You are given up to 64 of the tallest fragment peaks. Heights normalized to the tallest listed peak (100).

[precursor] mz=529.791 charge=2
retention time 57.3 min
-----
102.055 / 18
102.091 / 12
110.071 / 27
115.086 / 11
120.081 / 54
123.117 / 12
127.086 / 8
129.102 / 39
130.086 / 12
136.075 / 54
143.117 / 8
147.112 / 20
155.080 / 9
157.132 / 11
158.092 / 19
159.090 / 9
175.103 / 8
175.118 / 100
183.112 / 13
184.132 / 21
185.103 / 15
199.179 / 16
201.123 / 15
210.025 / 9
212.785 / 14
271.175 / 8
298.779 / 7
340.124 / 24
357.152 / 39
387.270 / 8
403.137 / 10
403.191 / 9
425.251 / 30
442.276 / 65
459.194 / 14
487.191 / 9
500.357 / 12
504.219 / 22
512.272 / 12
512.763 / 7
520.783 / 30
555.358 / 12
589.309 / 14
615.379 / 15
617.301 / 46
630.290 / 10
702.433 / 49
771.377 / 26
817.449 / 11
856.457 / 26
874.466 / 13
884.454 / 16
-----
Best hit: (fo)-RGDFIPGLR
Reliability: 0.90
Modifications: formylation on the N-terminus
Calculated mass: 1057.5669 Da
Matched intensity: 60%
Observed mass: 1057.567 Da
Residues the ladder does not order: P6-G7
Labelled peaks: 120.08 [F immonium], 127.09 [PG-CO internal], 155.08 [PG internal], 158.09 [y1-NH3], 175.12 [y1], 185.10 [b1], 271.18 [y2-NH3], 340.12 [b3-NH3], 357.15 [b3], 425.25 [y4-NH3], 442.28 [y4], 487.19 [b4-NH3], 504.22 [b4], 520.78 [precursor-H2O²⁺], 555.36 [y5], 589.31 [a5], 617.30 [b5], 702.43 [y6], 771.38 [b7], 817.45 [y7], 856.46 [y8-H2O], 874.47 [y8], 884.45 [b8]

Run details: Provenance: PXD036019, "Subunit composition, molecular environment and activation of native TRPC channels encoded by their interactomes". The study covers Mus musculus and Rattus norvegicus. The study characterises the subunit composition and interactomes of native TRPC channel complexes in rodent brain by affinity purification of solubilised plasma membrane fractions with TRPC isoform-specific antibodies, followed by LC-MS/MS. Purifications from rat and mouse brain use different detergents, and purifications from TRPC knockout mouse brains serve as specificity controls. The sample: material: brain plasma membrane-enriched fraction; genotype: TRPC1 knockout; treatment: affinity purification with anti-TRPC1 antibodies (1A+1B); extract: solubilised in ComplexioLyte CL-91. enzyme=trypsin.